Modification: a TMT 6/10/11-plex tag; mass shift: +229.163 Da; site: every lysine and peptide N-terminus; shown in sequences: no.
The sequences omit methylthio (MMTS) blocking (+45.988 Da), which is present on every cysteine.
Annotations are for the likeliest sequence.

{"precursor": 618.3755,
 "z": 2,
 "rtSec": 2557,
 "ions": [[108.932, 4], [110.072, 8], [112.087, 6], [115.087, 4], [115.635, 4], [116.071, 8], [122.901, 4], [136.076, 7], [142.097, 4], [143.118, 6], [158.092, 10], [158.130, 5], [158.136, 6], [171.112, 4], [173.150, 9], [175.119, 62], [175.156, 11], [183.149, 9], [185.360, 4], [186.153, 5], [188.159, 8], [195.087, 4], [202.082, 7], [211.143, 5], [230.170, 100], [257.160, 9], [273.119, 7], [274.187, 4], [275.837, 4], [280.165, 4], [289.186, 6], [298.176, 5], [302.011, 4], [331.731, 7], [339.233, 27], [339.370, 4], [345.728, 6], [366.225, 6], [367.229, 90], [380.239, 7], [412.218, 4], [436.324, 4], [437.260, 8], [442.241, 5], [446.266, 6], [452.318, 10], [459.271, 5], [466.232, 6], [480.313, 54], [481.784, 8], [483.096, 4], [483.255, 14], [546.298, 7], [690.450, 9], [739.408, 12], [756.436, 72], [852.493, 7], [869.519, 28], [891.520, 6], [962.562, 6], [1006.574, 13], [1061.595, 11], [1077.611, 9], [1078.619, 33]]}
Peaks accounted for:
m/z 230.170: cleaved tag
m/z 367.229: b1+
m/z 756.436: y7+
m/z 175.119: y1+
m/z 480.313: b2+
m/z 869.519: y8+
m/z 339.233: a1+
m/z 483.255: int(PLSNA)
m/z 739.408: y7-NH3+
m/z 452.318: a2+
m/z 158.092: y1-NH3+
m/z 183.149: int(LP-CO)
m/z 257.160: y2-NH3+
m/z 690.450: b4+
m/z 481.784: b7++
m/z 110.072: H immonium
m/z 437.260: b6-H2O++
m/z 852.493: y8-NH3+
m/z 273.119: int(SNA)
m/z 380.239: b5-H2O++
m/z 202.082: int(SN)
m/z 546.298: y5+
m/z 446.266: b6++
m/z 112.087: R-NH3 immonium
m/z 143.118: int(AV-CO)
m/z 891.520: b6+
m/z 345.728: b4++
m/z 962.562: b7+
m/z 211.143: int(LP)
m/z 459.271: y4+
m/z 298.176: int(PLS)
m/z 442.241: y4-NH3+
m/z 274.187: y2+
m/z 412.218: int(PLSN)
m/z 171.112: int(AV)
m/z 280.165: int(PLS-H2O)
Sequence: HLPLSNAVR (99%)
PTMs: only the fixed ones; Elemental formula: C52[13C]4H95N16[15N]O14; Error: +1.3 ppm; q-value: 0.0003; Protein match: Titin (Q28633); Residues: 1385-1393; Species: Oryctolagus cuniculus; Neutral mass: 1234.736 Da; Order not shown by the fragments: P3-L4

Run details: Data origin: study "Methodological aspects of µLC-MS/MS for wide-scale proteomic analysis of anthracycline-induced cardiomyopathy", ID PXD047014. Organism(s): Oryctolagus cuniculus. Recorded for this sample: strain: New Zealand White; material: left ventricular myocardium; tmt channels: daunorubicin-treated and saline control, 3 animals each. enzyme=trypsin. The peptide ions were fragmented by HCD; the mass spectrometer was Q Exactive.